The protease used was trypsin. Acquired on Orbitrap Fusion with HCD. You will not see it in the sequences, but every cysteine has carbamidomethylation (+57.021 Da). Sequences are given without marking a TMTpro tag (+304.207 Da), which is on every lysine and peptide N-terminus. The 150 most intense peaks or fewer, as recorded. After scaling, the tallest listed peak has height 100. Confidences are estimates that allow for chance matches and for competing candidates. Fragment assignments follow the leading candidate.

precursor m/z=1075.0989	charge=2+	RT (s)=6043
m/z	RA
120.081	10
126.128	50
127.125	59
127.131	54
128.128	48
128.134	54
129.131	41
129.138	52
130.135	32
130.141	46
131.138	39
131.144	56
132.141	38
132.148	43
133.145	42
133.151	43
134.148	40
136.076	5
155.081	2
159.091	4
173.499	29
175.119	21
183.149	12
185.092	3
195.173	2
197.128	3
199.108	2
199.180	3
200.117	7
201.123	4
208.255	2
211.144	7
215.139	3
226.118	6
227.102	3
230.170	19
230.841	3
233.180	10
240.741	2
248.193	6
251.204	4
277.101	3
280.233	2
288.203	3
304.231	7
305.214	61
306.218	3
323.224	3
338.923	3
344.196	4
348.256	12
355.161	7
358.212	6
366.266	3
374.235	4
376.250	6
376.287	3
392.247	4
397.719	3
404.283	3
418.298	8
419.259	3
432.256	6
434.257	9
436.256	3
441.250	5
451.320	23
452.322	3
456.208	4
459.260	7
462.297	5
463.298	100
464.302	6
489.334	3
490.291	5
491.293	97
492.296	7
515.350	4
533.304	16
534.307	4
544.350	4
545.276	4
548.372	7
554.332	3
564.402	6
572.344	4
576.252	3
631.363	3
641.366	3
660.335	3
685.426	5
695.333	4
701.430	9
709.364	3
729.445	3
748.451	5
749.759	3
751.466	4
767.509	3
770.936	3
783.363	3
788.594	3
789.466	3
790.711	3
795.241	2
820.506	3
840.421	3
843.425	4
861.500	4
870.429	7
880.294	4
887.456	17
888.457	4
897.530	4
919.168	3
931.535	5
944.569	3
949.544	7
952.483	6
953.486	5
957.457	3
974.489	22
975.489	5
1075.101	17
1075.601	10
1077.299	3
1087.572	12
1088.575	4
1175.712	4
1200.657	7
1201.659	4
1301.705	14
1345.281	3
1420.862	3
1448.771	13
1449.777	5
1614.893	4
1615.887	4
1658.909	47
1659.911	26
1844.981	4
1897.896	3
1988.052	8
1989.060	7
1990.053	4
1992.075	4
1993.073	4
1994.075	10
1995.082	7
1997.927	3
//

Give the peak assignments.
120.081,imm F
126.128,reporter
127.125,reporter
127.131,reporter
128.128,reporter
128.134,reporter
129.131,reporter
129.138,reporter
130.135,reporter
130.141,reporter
131.138,reporter
131.144,reporter
132.141,reporter
132.148,reporter
133.145,reporter
133.151,reporter
134.148,reporter
159.091,imm W
175.119,y1
183.149,int. PI-CO
185.092,int. SP
197.128,int. TL-H2O
201.123,int. LS
211.144,int. PI
215.139,int. TL
226.118,int. PQ
288.203,y2
305.214,cleaved tag
306.218,cleaved tag M+1
355.161,int. PQE
358.212,y3-NH3
432.256,y4
456.208,int. PQET
459.260,int. PIFT
463.298,a1
464.302,a1 M+1
491.293,b1
492.296,b1 M+1
533.304,y5
534.307,y5 M+1
572.344,int. PIFTL
685.426,int. PIFTLL
701.430,b3
870.429,y8-NH3
887.456,y8
888.457,y8 M+1
931.535,b5-H2O
949.544,b5
957.457,y9-NH3
974.489,y9
975.489,y9 M+1
1075.101,p 2+
1075.601,p 2+ M+1
1087.572,y10
1088.575,y10 M+1
1175.712,b7
1200.657,y11
1201.659,y11 M+1
1301.705,y12
1448.771,y13
1449.777,y13 M+1
1658.909,y15
1659.911,y15 M+1
1844.981,b14-NH3

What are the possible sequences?
1) WPIFTLLSPQETGSIR (almost certain, 99%)

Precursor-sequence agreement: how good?
-3.3 ppm, based on a calculated m/z of 1075.1025.